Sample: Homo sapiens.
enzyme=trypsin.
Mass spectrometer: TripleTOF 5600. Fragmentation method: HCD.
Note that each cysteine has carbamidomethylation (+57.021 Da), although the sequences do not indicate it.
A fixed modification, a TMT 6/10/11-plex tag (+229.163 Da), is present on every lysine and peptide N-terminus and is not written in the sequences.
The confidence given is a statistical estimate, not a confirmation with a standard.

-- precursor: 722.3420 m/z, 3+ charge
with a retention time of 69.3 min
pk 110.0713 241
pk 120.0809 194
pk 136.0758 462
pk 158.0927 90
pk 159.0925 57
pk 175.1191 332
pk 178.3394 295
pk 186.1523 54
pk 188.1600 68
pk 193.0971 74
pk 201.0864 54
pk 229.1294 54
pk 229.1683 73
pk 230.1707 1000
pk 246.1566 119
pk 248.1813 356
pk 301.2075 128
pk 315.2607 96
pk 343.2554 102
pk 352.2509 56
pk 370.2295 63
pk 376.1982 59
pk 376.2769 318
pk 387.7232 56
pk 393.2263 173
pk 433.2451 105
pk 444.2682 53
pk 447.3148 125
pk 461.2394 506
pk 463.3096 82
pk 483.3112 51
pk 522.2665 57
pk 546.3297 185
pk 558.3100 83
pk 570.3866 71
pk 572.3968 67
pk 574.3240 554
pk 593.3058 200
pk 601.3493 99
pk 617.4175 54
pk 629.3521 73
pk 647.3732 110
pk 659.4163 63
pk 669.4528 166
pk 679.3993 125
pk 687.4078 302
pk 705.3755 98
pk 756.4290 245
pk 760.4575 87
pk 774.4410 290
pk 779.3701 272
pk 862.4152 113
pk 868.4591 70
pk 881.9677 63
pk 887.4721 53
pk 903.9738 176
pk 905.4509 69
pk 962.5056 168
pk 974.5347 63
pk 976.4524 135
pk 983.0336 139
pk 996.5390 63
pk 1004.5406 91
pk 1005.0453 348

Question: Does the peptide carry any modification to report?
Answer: Yes, the peptide is modified: oxidation on M10.

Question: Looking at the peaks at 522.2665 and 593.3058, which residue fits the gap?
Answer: The difference is 71.0393, which corresponds to alanine (A), residue mass 71.0371.

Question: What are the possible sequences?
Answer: ACLISMGYNM(+15.99)GEAEFAR, probability 99%

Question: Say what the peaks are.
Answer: 175.1191 is y1+ | 246.1566 is y2+ | 393.2263 is y3+ | 522.2665 is y4+ | 593.3058 is y5+ | 779.3701 is y7+ | 301.2075 is b1+ | 461.2394 is b2+ | 574.3240 is b3+ | 687.4078 is b4+ | 774.4410 is b5+ | 962.5056 is b7+ | 158.0927 is y1-NH3+ | 229.1294 is y2-NH3+ | 376.1982 is y3-NH3+ | 976.4524 is y9-CH4SO+ | 756.4290 is b5-H2O+ | 887.4721 is b6-H2O+ | 433.2451 is a2+ | 546.3297 is a3+ | 659.4163 is a4+ | 201.0864 is internal-EA | 120.0809 is imm(F) | 136.0758 is imm(Y) | 230.1707 is whole tag

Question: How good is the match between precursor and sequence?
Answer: The m/z should be 722.3391 in theory, so the error is +4.0 ppm.